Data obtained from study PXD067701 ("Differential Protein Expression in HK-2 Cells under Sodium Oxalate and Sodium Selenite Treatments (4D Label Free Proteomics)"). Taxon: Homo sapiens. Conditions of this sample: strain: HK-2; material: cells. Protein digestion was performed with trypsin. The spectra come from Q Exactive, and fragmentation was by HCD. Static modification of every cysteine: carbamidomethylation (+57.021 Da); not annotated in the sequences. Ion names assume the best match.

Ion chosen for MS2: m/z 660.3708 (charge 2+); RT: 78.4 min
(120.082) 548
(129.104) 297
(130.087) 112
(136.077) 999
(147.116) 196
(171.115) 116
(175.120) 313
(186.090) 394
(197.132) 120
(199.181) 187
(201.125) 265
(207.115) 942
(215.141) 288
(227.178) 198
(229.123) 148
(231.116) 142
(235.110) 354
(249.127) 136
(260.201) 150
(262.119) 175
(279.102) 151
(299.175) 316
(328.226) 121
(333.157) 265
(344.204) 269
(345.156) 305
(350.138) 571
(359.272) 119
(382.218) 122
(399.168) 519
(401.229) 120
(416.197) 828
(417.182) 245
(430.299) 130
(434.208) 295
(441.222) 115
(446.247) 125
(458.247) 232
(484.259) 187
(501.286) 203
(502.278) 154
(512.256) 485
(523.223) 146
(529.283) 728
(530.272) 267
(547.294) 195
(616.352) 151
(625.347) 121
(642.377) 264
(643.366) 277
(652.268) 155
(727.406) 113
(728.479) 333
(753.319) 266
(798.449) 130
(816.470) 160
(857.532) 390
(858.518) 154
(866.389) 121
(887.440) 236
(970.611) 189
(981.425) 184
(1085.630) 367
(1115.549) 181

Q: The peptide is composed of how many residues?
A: Number of residues: 12.

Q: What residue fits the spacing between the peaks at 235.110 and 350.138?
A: Subtraction gives 115.028, which matches the residue mass of aspartate (D) (115.027).

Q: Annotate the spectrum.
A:
129.104	y_1-H2O+
130.087	y_1-NH3+
136.077	imm Y
147.116	y_1+
207.115	a_2+
235.110	b_2+
260.201	y_2+
299.175	internal-ANL
350.138	b_3+
359.272	y_3+
430.299	y_4+
616.352	y_11-NH3++
728.479	y_7+
857.532	y_8+
970.611	y_9+
1085.630	y_10+

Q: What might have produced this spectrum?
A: AYDLEANLAVLK (confident)